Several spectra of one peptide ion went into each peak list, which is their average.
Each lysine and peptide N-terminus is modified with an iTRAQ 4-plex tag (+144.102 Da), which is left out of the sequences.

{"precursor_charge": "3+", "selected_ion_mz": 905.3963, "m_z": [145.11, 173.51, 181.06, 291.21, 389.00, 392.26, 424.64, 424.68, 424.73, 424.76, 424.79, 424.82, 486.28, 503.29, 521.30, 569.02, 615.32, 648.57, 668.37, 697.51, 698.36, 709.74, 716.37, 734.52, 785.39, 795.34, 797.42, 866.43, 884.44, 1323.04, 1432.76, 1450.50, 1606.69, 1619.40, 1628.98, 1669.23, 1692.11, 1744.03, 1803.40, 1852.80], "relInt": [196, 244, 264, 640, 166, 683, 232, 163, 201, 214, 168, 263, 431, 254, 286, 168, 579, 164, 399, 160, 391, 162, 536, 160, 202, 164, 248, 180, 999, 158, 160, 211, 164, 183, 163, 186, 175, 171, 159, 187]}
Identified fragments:
| m/z | ion |
|---|---|
| 145.11 | intact tag |
| 291.21 | y1 |
| 392.26 | y2 |
| 486.28 | b3 |
| 503.29 | y3-H2O |
| 521.30 | y3 |
| 615.32 | b4 |
| 668.37 | y4 |
| 698.36 | b5-H2O |
| 716.37 | b5 |
| 785.39 | b6-H2O |
| 797.42 | y5 |
| 866.43 | y6-H2O |
| 884.44 | y6 |
Possible peptides:
1) NINETSS(ph)ENENM(ox)NISEFETK 50%
2) NINETS(ph)SENENM(ox)NISEFETK 35%
These differ only in where the modification sits.

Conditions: Organism: Plasmodium falciparum. Fragment ions were generated by HCD.